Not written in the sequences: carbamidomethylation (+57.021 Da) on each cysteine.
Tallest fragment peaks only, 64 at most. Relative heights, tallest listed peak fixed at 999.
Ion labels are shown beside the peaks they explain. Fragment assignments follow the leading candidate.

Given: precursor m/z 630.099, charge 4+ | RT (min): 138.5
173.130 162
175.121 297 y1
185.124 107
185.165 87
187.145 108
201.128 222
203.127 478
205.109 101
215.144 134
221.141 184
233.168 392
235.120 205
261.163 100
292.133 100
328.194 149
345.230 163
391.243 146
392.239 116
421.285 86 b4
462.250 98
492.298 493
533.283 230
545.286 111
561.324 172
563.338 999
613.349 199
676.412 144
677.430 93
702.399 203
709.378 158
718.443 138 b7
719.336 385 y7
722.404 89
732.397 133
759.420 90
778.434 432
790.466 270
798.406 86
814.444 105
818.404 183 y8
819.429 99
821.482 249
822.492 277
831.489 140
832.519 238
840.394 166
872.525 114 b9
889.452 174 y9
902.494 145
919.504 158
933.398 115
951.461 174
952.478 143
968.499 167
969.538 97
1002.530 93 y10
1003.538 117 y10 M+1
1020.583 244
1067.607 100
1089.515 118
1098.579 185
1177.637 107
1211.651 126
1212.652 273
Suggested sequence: LPPLPVTPGMEGAGVVIAVGEGVSDR (confidence 90%)
Calculated mass: 2516.3309 Da | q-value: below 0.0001 | Source protein: Synaptic vesicle membrane protein VAT-1 homolog (VAT1, Q99536) | Taxon: Homo sapiens | Precursor neutral mass: 2516.367 Da

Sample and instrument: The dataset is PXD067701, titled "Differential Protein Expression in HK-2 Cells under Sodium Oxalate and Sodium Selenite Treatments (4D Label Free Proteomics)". Source species: Homo sapiens. Recorded for this sample: strain: HK-2; material: cells. The digesting enzyme was trypsin. The peptide ions were fragmented by HCD; the mass spectrometer was Q Exactive.